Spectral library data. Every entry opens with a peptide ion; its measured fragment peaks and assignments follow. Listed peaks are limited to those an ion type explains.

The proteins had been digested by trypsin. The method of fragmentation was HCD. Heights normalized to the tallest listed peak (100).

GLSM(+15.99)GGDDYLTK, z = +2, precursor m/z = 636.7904
(143.118, 36%) a2
(147.113, 21%) y1
(171.113, 21%) b2
(240.134, 13%) b3-H2O
(248.160, 33%) y2
(258.145, 19%) b3
(361.245, 11%) y3
(387.172, 4%) b4-H2O
(519.743, 16%) y10-CH4SO 2+
(524.309, 18%) y4
(551.736, 5%) y10 2+
(604.789, 7%) p-CH4SO 2+
(639.332, 11%) y5
(811.382, 13%) y7
(868.403, 100%) y8
(951.435, 4%) y9-CH4SO
(1015.446, 4%) y9
(1038.475, 15%) y10-CH4SO
(1102.479, 10%) y10
Confidence: firm, 99%

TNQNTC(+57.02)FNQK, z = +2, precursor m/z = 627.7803
(147.112, 32%) y1
(188.103, 8%) a2
(198.088, 8%) b2-H2O
(199.071, 36%) b2-NH3
(216.097, 97%) b2
(243.109, 48%) internal-NQ
(257.160, 13%) y2-H2O
(258.144, 56%) y2-NH3
(275.171, 14%) y2
(326.145, 29%) b3-H2O
(327.129, 28%) b3-NH3
(344.156, 38%) b3
(372.188, 29%) y3-NH3
(389.214, 77%) y3
(390.175, 10%) y6-H2O 2+
(422.149, 8%) internal-C(+57.02)FN
(441.173, 8%) b4-NH3
(511.231, 33%) y8-H2O 2+
(511.732, 38%) y8-H2O 2+ isotope
(519.259, 13%) y4-NH3
(536.283, 80%) y4
(541.234, 8%) b5-H2O
(542.226, 11%) b5-NH3
(679.290, 13%) y5-NH3
(696.310, 81%) y5
(797.358, 100%) y6
(893.385, 10%) y7-H2O
(894.384, 46%) y7-NH3
(911.401, 92%) y7
(1022.441, 52%) y8-NH3
(1039.467, 48%) y8
Confidence: firm, 99%

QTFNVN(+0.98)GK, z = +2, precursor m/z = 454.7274
(147.112, 25%) y1
(186.124, 13%) y2-H2O
(187.107, 5%) y2-NH3
(202.117, 5%) a2
(204.134, 79%) y2
(212.103, 29%) b2-H2O
(213.086, 6%) b2-NH3
(214.118, 5%) internal-NV
(262.119, 24%) internal-FN
(301.151, 14%) y3-H2O
(319.161, 100%) y3
(331.662, 5%) y6-NH3 2+
(400.218, 6%) y4-H2O
(418.228, 32%) y4
(445.716, 26%) p-H2O 2+
(446.220, 28%) p-H2O 2+ isotope
(473.216, 23%) b4-H2O
(515.248, 18%) y5-NH3
(532.272, 31%) y5
(572.288, 16%) b5-H2O
(679.336, 34%) y6
(687.311, 22%) b6-H2O
(780.387, 5%) y7
Confidence: firm, 99%